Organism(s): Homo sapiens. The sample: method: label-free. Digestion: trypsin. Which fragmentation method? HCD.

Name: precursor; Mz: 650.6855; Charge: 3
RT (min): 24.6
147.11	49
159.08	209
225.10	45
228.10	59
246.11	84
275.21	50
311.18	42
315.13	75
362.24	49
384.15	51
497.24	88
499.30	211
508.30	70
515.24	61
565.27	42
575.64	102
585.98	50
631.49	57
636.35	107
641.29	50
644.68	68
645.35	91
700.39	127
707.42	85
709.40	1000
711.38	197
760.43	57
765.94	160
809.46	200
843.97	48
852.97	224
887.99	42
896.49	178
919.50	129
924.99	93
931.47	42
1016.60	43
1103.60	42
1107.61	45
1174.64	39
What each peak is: 147.11 = y1; 159.08 = b2; 225.10 = HS internal; 228.10 = b3-H2O; 246.11 = b3; 275.21 = y2; 315.13 = b4-H2O; 362.24 = y3; 499.30 = y4; 515.24 = b6-H2O; 565.27 = PDHSK internal; 644.68 = p-H2O 3+; 700.39 = y13-H2O 2+; 709.40 = y13 2+; 711.38 = y6; 765.94 = y14 2+; 809.46 = y15 2+; 843.97 = y16-H2O 2+; 852.97 = y16 2+; 896.49 = y17 2+; 924.99 = y18 2+; 1107.61 = y10
ID: TGSSSLPGRPSVIPDHSKK
ID confidence: 99%
Also possible: -
Elemental formula: C83H140N26O28
Calculated mass: 1949.0330 Da
Explained intensity: 73%
Source protein: Ubiquitin carboxyl-terminal hydrolase 36 (USP36, Q9P275)
Position in protein: 437-455
Precursor neutral mass: 1949.035 Da